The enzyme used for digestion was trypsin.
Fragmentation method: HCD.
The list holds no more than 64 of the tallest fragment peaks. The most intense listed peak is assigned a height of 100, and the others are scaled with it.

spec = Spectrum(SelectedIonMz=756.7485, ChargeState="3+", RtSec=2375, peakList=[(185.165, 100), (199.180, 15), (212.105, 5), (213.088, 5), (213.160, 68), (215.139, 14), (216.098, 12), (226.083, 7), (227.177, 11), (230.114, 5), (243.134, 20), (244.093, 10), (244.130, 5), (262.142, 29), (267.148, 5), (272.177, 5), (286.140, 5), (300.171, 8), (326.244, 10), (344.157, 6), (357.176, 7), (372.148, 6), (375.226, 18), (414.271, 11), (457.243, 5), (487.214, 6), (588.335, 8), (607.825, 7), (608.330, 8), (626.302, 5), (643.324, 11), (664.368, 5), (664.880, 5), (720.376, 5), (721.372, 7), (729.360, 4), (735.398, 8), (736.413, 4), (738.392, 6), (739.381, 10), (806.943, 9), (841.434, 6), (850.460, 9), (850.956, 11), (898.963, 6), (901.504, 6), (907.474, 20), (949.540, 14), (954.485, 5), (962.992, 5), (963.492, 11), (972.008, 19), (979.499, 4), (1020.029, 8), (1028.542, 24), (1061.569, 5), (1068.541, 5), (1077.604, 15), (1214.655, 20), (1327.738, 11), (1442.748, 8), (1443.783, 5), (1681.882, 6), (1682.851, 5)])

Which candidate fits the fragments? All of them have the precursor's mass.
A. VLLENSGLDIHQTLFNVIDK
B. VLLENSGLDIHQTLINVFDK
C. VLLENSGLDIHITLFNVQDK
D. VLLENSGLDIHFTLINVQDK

Which one? A, VLLENSGLDIHQTLFNVIDK.

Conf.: almost certain, 99%
Labelled peaks: a2 185.17, b2 213.16, y2 262.14, y18++ 1028.54, y10 1214.66, y16++ 907.47, int(LE) 243.13, y17++ 972.01, y3 375.23, y9 1077.60, int(LL-CO) 199.18, int(TL) 215.14, y8 949.54, int(EN-CO) 216.10, y11 1327.74, y17-NH3++ 963.49, y15++ iso1 850.96, int(LL) 227.18, b3 326.24, int(EN) 244.09, y15++ 850.46, y14++ 806.94, y10++ iso1 608.33, y12 1442.75, y6 735.40, y18-NH3++ 1020.03, y5 588.34, int(EN-H2O) 226.08, y10++ 607.83, int(LEN) 357.18, y15-H2O 1681.88, y15-H2O++ 841.43, y16-NH3++ 898.96, b19++ 1061.57, y11++ 664.37, y2-H2O 244.13, int(QT) 230.11, y15-NH3 1682.85, y17-H2O++ 962.99, int(GLD) 286.14, int(QT-H2O) 212.11